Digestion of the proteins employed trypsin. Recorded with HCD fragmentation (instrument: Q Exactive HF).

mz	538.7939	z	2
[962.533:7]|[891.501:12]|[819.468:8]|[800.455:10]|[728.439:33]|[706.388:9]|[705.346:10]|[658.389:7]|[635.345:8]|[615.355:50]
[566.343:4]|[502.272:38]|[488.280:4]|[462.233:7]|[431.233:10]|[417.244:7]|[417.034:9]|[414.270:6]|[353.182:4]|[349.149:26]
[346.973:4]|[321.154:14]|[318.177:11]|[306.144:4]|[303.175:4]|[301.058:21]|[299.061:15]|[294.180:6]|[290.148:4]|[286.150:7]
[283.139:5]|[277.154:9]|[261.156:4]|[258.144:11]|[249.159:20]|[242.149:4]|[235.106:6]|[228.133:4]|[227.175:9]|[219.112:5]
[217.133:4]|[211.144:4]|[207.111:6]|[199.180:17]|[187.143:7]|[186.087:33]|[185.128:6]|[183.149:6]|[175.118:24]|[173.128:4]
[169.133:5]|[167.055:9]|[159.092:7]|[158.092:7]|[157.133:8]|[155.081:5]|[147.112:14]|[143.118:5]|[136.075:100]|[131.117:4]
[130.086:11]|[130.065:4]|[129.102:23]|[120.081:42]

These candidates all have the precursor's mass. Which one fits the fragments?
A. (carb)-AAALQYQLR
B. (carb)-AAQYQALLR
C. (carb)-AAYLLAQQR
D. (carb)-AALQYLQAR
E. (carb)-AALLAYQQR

(C)
Matching the b and y ions to the spectrum gives 4 for A, 4 for B, 11 for C, 4 for D and 6 for E.

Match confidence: 0.85
Explained peaks: 136.075 (imm(Y)); 157.133 (int. LA-CO); 158.092 (a(2)); 175.118 (y(1)); 185.128 (int. LA); 186.087 (b(2)); 199.180 (int. LL-CO); 207.111 (int. AY-CO); 227.175 (int. LL); 235.106 (int. AY); 249.159 (int. YL-CO); 277.154 (int. YL); 286.150 (y(2)-NH3); 303.175 (y(2)); 321.154 (a(3)); 349.149 (b(3)); 431.233 (y(3)); 462.233 (b(4)); 502.272 (y(4)); 615.355 (y(5)); 728.439 (y(6)); 891.501 (y(7)); 962.533 (y(8))